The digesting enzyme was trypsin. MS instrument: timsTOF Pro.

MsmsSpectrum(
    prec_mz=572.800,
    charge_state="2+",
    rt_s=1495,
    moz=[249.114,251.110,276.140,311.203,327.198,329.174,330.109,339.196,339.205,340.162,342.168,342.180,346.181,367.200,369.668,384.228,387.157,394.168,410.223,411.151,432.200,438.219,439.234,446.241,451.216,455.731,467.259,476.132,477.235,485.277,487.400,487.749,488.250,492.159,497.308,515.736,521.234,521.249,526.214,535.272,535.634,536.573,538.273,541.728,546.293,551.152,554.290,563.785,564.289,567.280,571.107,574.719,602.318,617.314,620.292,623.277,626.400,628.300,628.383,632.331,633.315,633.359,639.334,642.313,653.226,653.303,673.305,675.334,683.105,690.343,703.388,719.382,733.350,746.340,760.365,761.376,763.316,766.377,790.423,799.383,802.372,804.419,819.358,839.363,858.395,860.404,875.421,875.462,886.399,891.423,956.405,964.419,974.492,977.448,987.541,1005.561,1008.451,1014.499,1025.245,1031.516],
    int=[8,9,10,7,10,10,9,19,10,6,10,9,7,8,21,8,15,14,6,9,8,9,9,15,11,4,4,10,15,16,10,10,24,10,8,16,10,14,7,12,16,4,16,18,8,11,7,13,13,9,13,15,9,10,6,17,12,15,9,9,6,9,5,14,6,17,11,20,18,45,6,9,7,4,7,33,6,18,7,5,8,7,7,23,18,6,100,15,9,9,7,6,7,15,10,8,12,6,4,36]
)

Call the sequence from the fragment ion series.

Precursor: m/z 572.800; charge: 2+; neutral mass: 1143.585 Da.

y series, reading in from the C-terminus, initial value water plus a proton (19.018):
y(n) 546.293: +527.275 = a gap of unknown composition
y(n) 633.315: +87.022 = S
y(n) 690.343: +57.028 = G
y(n) 761.376: +71.033 = A
y(n) 875.421: +114.045 = N
y(n) 974.492: +99.071 = V
y(n) 1031.516: +57.024 = G
Taking the last y ion from MH+ leaves 113.08 = L/I

From these steps alone: LGVNAGS[527.275]. L is written for L/I.

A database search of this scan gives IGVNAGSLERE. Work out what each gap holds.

527.275 Da is LERE, whose residues add up to 527.270.
The whole peptide comes to 1143.588 Da, against 1143.585 measured.

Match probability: 0.99
Fragment matches: 342.180 = int GVNA | 367.200 = b4-NH3+ | 384.228 = b4+ | 438.219 = y8++ | 487.749 = y9++ | 546.293 = y4+ | 563.785 = p-H2O++ | 564.289 = p-NH3++ | 633.315 = y5+ | 673.305 = y6-NH3+ | 690.343 = y6+ | 761.376 = y7+ | 858.395 = y8-NH3+ | 875.421 = y8+ | 974.492 = y9+ | 1014.499 = y10-NH3+ | 1031.516 = y10+